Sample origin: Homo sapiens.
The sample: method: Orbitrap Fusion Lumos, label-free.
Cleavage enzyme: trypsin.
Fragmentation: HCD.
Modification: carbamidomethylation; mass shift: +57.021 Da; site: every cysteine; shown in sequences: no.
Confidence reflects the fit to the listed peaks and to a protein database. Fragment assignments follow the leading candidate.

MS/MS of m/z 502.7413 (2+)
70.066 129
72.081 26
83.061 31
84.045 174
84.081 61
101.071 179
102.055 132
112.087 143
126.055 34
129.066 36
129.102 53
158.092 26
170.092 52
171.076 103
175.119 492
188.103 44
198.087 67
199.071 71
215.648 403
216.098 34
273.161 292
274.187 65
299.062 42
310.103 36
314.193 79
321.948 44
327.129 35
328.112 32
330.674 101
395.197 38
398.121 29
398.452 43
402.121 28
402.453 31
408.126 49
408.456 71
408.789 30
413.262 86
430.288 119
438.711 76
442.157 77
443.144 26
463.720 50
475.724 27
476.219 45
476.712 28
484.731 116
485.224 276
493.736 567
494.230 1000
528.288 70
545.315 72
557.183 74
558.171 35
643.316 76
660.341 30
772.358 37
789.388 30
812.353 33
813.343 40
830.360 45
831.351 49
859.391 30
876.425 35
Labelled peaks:
- 175.119: y1
- 430.288: y3
- 545.315: y4
- 273.161: y4++
- 660.341: y5
- 330.674: y5++
- 789.388: y6
- 395.197: y6++
- 438.711: y7++
- 216.098: b2
- 830.360: b7
- 158.092: y1-NH3
- 314.193: y2-NH3
- 413.262: y3-NH3
- 528.288: y4-NH3
- 643.316: y5-NH3
- 772.358: y6-NH3
- 859.391: y7-NH3
- 198.087: b2-H2O
- 199.071: b2-NH3
- 327.129: b3-H2O
- 328.112: b3-NH3
- 442.157: b4-H2O
- 443.144: b4-NH3
- 557.183: b5-H2O
- 558.171: b5-NH3
- 812.353: b7-H2O
- 813.343: b7-NH3
- 101.071: a1
- 188.103: a2
- 493.736: precursor-H2O++
- 494.230: precursor-NH3++
- 72.081: imm(V)
- 84.045: imm(E-H2O)
- 102.055: imm(E)
- 112.087: imm(R-NH3)
Peptide call: QSEDDVRR (99%)
Mods: none | Chemical formula: C38H65N15O17 | Error: -0.2 ppm | Intensity explained: 69% | Bond coverage: 6 of 7 | Protein match: CUGBP Elav-like family member 4 (CELF4, Q9BZC1) | Organism: Homo sapiens | Measured neutral mass: 1003.468 Da | Peptide ends: one end was not made by the enzyme | Residues whose order the peaks leave open: V6-R7